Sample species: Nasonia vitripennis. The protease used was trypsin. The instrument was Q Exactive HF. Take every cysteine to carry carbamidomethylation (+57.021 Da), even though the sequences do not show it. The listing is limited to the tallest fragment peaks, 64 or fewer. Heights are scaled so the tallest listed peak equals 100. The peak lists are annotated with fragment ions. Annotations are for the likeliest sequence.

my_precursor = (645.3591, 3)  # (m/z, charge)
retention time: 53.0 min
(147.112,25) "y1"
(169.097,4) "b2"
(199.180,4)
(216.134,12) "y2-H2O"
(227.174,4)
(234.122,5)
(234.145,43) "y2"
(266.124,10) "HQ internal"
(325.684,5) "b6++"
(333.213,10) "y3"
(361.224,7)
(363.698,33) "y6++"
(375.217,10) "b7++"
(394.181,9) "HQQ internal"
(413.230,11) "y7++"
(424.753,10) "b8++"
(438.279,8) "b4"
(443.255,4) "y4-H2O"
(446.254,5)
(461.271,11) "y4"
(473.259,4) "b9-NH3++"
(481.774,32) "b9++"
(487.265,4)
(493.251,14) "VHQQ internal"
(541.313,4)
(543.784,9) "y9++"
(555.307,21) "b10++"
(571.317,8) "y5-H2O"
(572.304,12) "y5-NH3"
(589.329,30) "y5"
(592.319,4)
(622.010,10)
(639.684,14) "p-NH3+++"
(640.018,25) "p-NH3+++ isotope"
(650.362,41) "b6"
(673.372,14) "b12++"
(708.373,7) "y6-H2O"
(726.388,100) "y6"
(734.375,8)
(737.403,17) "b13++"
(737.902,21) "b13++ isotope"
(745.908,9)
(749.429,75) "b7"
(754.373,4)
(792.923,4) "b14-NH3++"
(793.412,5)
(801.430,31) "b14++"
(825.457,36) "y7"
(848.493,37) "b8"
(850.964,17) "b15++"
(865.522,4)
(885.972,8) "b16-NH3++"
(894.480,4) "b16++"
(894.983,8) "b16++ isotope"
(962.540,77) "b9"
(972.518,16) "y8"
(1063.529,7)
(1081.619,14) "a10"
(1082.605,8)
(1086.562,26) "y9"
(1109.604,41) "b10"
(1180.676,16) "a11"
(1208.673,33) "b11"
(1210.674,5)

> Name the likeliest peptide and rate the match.
APIRPDVVNFVHQQVSK, probability 99%

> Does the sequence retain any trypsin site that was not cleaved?
No missed sites.